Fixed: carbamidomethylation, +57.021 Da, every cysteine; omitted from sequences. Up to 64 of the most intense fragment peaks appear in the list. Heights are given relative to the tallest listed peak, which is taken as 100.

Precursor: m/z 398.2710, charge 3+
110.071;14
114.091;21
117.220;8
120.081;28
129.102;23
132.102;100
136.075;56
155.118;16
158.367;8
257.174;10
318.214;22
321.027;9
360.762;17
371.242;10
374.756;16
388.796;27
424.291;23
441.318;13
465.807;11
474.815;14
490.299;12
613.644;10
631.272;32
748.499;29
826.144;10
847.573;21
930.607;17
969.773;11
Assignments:
132.10  y1 +L
129.10  b2^2 +KK
441.32  b4 +LA
318.21  b6^2 +PP
748.50  b7 +L
374.76  b7^2
847.57  b8 +V
424.29  b8^2
474.82  b9^2 +T
114.09  y1-18
930.61  b9-18
465.81  b9-18^2
Peptide candidates: {"KKLAPPLVTLL": "99%"}
Modified residues: none | Chemical formula: C58H105N13O13 | Calculated mass: 1191.7955 Da | Precursor error: -3.6 ppm | Backbone bonds with an ion: 7 of 10 | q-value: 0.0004 | Neutral mass: 1191.791 Da

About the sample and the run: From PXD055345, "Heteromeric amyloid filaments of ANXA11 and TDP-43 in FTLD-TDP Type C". The sample was taken from Homo sapiens. Sample details: material: prefrontal cortex, sarkosyl-insoluble filament extract; clinical group: FTLD-TDP type C; extract: sarkosyl-insoluble, chymotrypsin digest; fraction: 5. Enzymatic digestion was performed using chymotrypsin. Data were collected with HCD fragmentation on Q Exactive Plus.